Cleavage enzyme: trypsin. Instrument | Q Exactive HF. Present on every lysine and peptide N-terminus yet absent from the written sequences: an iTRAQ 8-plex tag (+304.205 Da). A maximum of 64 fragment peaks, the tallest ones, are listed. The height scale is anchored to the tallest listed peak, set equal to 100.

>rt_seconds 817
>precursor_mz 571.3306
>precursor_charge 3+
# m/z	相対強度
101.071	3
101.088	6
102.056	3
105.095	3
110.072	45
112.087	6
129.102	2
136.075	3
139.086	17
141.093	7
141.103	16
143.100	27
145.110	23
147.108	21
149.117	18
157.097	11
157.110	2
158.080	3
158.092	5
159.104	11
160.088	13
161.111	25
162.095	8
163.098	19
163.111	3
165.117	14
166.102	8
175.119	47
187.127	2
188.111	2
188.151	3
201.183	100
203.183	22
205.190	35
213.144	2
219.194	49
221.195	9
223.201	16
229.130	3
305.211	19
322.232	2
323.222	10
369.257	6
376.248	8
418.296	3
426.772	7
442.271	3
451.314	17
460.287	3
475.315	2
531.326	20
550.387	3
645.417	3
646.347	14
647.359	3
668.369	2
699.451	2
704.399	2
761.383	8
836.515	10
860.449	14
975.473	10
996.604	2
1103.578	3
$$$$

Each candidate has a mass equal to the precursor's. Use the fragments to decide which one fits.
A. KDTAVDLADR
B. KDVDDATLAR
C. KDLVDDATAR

Result: B, KDVDDATLAR. Matched b and y ions per candidate: 5 for A, 9 for B and 5 for C.

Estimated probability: 99%
Ion assignments:
y1: 175.12
y5: 531.33
cleaved tag: 305.21
y8: 860.45
y6: 646.35
y9: 975.47
y7: 761.38
b2^2+: 426.77
imm. R-NH3: 112.09
b1^2+: 369.26
y1-NH3: 158.09
y2-NH3: 229.13
y4: 460.29
y4-H2O: 442.27
b7-H2O^2+: 668.37
y1-H2O: 157.11